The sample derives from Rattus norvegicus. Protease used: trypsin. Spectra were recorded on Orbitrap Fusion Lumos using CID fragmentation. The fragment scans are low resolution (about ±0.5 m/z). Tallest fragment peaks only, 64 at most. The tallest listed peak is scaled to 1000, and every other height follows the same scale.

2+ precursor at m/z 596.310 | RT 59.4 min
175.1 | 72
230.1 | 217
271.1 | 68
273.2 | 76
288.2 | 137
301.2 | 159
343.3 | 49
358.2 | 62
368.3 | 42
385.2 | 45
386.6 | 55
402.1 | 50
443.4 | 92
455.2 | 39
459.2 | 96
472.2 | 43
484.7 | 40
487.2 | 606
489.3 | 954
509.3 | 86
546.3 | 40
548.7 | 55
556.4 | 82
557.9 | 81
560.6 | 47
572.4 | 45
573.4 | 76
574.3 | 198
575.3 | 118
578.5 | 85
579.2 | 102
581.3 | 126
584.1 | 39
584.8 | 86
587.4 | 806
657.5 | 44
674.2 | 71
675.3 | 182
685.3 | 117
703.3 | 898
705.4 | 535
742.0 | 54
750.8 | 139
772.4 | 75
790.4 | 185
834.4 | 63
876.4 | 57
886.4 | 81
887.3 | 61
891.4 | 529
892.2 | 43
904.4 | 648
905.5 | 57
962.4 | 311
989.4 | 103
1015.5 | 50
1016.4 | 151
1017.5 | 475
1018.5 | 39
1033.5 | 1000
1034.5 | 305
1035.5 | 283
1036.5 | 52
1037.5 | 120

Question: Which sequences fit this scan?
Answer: (tmt)-AGESESNLR - 0.99

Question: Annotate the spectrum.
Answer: 489.3 -> y_4, 703.3 -> b_5, 587.4 -> precursor-H2O^2, 904.4 -> b_7, 487.2 -> b_3, 705.4 -> y_6, 891.4 -> y_8, 1017.5 -> b_8, 574.3 -> b_4, 790.4 -> b_6, 301.2 -> b_1, 288.2 -> y_2, 685.3 -> b_5-H2O, 459.2 -> a_3, 556.4 -> b_4-H2O, 886.4 -> b_7-H2O, 273.2 -> a_1, 772.4 -> b_6-H2O, 175.1 -> y_1, 271.1 -> y_2-NH3, 834.4 -> y_7, 358.2 -> b_2, 876.4 -> a_7, 905.5 -> b_7 isotope, 402.1 -> y_3, 385.2 -> y_3-NH3, 892.2 -> y_8 isotope, 472.2 -> y_4-NH3, 546.3 -> a_4, 1018.5 -> b_8 isotope

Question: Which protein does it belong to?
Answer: Transitional endoplasmic reticulum ATPase (Vcp, P46462), residues 279 to 287.

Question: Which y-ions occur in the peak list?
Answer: y1, y2, y3, y4, y6, y7 and y8.